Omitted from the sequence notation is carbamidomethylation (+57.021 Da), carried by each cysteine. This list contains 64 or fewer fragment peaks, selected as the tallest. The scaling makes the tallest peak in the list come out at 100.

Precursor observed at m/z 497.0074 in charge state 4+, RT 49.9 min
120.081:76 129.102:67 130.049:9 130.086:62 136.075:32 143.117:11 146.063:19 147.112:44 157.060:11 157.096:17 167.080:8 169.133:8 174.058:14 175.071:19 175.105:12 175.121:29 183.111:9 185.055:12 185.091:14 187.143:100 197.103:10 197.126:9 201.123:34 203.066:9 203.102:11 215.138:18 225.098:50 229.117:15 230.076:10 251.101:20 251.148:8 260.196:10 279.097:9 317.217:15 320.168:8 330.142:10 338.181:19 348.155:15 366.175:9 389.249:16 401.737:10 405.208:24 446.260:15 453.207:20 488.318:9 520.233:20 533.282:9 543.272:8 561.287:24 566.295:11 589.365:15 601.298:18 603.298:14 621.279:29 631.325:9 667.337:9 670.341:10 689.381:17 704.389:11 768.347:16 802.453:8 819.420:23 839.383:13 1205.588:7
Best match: TLSHLDISSNDLKDEGLK [0.99]
Modified residues: none; Calculated monoisotopic mass: 1984.0113 Da; Precursor mass error: -5.4 ppm; Intensity explained: 40%; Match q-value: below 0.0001; Residues whose order the peaks leave open: T1-L2, S3-D6, S8-D11
Peak identities: 147.112 y1, 260.196 y2, 317.217 y3, 446.260 y4, 561.287 y5, 689.381 y6, 401.737 y7^2, 1205.588 y11, 603.298 y11^2, 215.138 b2, 667.337 b6, 129.102 y1-H2O, 130.086 y1-NH3, 543.272 y5-H2O, 197.126 b2-H2O, 187.143 a2, 320.168 int LSH-H2O, 338.181 int LSH, 366.175 int HLD, 453.207 int SHLD

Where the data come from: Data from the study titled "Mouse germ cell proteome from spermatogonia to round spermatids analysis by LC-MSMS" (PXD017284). Species sampled: Mus musculus. Recorded for this sample: material: male germ cells; fraction: fraction 1. The proteins underwent trypsin digestion. Instrument: Q Exactive HF, HCD.